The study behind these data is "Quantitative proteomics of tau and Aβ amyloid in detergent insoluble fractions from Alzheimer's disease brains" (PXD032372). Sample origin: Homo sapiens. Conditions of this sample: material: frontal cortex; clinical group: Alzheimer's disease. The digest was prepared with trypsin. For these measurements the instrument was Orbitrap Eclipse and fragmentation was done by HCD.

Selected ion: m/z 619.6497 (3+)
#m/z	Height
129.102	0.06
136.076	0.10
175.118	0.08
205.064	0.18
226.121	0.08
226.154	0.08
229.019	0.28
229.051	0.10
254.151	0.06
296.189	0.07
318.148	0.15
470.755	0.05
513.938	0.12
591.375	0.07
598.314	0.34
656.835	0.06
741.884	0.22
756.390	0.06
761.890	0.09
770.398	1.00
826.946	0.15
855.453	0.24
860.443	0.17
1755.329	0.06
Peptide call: M[+15.9949]GIGGLDKEFSDIFRR, probability 0.99
Modifications: oxidation on M1
Chemical formula: C81H129N23O25S
Cleavages seen: 8 of 15
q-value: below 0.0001
From protein: Vesicle-fusing ATPase (NSF, P46459)
Residues: 218-233
Protein's organism: Homo sapiens
Stretches of unproven order: G5-L6, D7-E9, F10-D12, I13-R15
Peak assignments: y1 175.118; b2 205.064; b3-64 254.151; y4(2+) 296.189; b3 318.148; y7(2+) 470.755; y13(3+) 513.938; y4 591.375; precursor-64(3+) 598.314; y10(2+) 656.835; y12(2+) 741.884; y13-17(2+) 761.890; y13(2+) 770.398; y14(2+) 826.946; y15(2+) 855.453